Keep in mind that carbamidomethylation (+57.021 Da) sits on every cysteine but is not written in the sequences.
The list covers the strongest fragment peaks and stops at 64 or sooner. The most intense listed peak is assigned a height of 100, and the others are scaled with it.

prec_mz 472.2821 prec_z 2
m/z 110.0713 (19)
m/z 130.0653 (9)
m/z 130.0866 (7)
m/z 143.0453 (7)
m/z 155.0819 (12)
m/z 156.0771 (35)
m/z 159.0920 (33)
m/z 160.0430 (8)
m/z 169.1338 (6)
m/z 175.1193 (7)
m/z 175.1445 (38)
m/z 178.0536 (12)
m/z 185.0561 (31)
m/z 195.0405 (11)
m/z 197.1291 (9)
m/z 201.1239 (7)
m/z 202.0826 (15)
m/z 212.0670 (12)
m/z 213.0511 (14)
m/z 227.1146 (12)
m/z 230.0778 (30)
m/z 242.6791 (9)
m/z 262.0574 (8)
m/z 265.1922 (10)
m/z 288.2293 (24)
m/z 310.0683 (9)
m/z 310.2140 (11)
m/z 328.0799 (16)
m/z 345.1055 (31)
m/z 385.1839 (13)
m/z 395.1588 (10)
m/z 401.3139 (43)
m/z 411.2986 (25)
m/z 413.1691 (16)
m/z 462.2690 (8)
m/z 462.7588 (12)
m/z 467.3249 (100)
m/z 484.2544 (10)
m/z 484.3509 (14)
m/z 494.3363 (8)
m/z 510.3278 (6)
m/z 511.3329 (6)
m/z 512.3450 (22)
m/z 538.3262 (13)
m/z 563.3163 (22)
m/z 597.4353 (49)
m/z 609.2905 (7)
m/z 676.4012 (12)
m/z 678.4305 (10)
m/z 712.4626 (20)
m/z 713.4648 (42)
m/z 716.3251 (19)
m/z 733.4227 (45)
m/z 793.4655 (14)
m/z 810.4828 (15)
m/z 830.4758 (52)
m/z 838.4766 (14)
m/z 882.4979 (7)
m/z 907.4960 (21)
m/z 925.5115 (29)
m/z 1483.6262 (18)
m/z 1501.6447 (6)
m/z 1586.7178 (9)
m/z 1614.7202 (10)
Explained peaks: y8 at 830.4758 | y7 at 733.4227 | y5 at 563.3163 | y6 at 676.4012 | y4 at 462.2690 | y1 at 175.1193
Interpretation: IPGLTLSSR
Estimated confidence: 90%
Other possibilities: none
Modifications: none; Elemental formula: C41H74N12O13; Calculated monoisotopic mass: 942.5498 Da; Precursor error: -0.2 ppm; Cleavages seen: 6 of 8; Precursor neutral mass: 942.550 Da

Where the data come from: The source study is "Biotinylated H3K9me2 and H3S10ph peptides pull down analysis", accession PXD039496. The analysed material came from Mus musculus. Recorded for this sample: strain: EGFP-SSC cell line; material: spermatogonial stem cell lysate; treatment: H3K9me2 peptide bait; time: 48 h differentiation co-culture; extract: biotin-streptavidin peptide pull-down, on-bead digest. Digestion was done with trypsin. Instrument: Orbitrap Fusion Lumos. Note that fragments of known charge are reported as if singly charged.